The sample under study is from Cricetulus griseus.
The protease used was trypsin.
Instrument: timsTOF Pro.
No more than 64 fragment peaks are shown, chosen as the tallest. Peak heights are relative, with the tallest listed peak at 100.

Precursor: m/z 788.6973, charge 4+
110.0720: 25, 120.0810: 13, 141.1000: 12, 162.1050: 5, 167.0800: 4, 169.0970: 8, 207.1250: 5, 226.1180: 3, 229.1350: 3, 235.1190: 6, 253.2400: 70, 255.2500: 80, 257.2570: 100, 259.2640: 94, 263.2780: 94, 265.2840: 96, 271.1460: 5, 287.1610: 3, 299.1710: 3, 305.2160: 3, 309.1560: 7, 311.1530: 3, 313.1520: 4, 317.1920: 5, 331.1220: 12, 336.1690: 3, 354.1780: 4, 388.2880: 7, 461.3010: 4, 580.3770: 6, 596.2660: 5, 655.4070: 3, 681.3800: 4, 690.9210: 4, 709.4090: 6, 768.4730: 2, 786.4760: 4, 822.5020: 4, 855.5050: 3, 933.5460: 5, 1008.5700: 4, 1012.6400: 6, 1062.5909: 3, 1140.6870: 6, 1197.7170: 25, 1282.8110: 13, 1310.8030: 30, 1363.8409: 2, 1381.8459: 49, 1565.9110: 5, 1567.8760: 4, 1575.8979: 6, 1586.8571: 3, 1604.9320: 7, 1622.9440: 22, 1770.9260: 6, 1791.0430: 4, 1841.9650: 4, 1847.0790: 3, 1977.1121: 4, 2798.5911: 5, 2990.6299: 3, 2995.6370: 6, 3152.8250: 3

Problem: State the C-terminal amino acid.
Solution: T, threonine.

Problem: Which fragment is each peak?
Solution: 354.1780 y3, 786.4760 y4, 933.5460 y5, 1062.5909 y6, 681.3800 y9++, 1586.8571 y12, 1770.9260 y14, 1841.9650 y15, 1012.6400 b3, 1140.6870 b4, 1197.7170 b5, 1310.8030 b6, 1381.8459 b7, 1565.9110 b9, 1622.9440 b10, 1791.0430 b12, 1977.1121 b14, 2798.5911 b18, 336.1690 y3-H2O, 768.4730 y4-H2O, 1363.8409 b7-H2O, 1604.9320 b10-H2O, 1282.8110 a6, 226.1180 int GPA, 299.1710 int QGI, 313.1520 int APSG, 822.5020 int LEFK[+304.2071], 110.0720 Imm-H, 120.0810 Imm-F, 305.2160 whole tag

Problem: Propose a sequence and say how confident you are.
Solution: [+304.2071]-K[+304.2071]FQQGIAPSGPAGELEFK[+304.2071]PHT
Confidence in the match: very strong, 99%

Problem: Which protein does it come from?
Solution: Nucleobindin 2 (A0A8C2LRY5), residues 400 to 420.